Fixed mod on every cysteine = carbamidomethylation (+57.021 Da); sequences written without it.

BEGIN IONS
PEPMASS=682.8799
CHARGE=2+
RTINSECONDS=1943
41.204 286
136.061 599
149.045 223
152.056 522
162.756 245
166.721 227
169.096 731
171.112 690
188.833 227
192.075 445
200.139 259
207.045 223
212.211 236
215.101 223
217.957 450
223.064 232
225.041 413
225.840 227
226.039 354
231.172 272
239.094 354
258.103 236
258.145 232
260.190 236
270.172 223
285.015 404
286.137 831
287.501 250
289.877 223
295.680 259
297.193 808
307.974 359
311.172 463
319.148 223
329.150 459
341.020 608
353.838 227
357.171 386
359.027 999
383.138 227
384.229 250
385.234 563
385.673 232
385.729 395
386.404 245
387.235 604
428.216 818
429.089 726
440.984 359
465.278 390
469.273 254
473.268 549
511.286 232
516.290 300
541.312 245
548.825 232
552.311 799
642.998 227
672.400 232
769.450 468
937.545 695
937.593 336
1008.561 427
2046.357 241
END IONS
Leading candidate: ADVAAPAPAKSPAAK
Match confidence: 0.85
Not ruled out: -
PTMs: none
Theoretical neutral mass: 1363.7460 Da
Mass error: -0.5 ppm
Intensity explained: 28%
Taxon: Chlamydomonas reinhardtii
Precursor neutral mass: 1363.745 Da
Assigned peaks:
200.139 y2-H2O
258.145 a3
286.137 b3
357.171 b4
385.234 y8++
428.216 b5
465.278 internal PAPAK
469.273 y10++
473.268 y5
552.311 internal PAPAKS
672.400 y7
769.450 y8
937.545 y10
1008.561 y11

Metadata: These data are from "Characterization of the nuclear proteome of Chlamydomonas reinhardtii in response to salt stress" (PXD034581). Derived from Chlamydomonas reinhardtii. Proteins were cut into peptides with trypsin. Instrument of acquisition: maXis.